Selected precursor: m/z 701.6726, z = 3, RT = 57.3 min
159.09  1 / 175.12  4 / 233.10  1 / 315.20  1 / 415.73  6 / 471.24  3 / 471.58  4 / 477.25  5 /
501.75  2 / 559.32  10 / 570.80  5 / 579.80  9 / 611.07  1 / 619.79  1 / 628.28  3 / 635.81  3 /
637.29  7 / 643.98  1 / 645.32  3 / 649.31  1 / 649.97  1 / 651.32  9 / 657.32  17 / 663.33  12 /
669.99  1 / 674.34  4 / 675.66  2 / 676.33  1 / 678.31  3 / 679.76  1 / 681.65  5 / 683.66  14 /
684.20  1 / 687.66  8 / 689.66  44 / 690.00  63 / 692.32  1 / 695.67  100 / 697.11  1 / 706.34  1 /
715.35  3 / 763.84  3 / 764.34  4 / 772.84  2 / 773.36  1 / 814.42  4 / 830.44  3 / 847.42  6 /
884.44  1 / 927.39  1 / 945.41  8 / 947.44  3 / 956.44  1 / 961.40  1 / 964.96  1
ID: DGWSLDRDRGDRDLPSSR 0.90
Theoretical neutral mass: 2101.9889 Da; Bond coverage: 7 of 17; Protein match: RNA-binding protein 15 (RBM15, Q96T37); Observed mass: 2101.996 Da
Marked peaks: 159.09 (imm(W)) | 175.12 (y1) | 415.73 (y7++) | 501.75 (y9++) | 559.32 (y5) | 570.80 (y10-H2O++) | 579.80 (y10++) | 628.28 (b11-H2O++) | 637.29 (b11++) | 657.32 (y6-NH3) | 663.33 (y17+++) | 674.34 (y6) | 695.67 (p-H2O+++) | 706.34 (b12-H2O++) | 763.84 (b13-H2O++) | 764.34 (b13-NH3++) | 772.84 (b13++) | 830.44 (y7) | 927.39 (b8-H2O) | 945.41 (b8) | 956.44 (b17-NH3++) | 964.96 (b17++)

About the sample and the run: Species: Homo sapiens. Sample conditions: strain: HEK293T; material: cells. The enzyme used for digestion was trypsin. Dissociation method: HCD.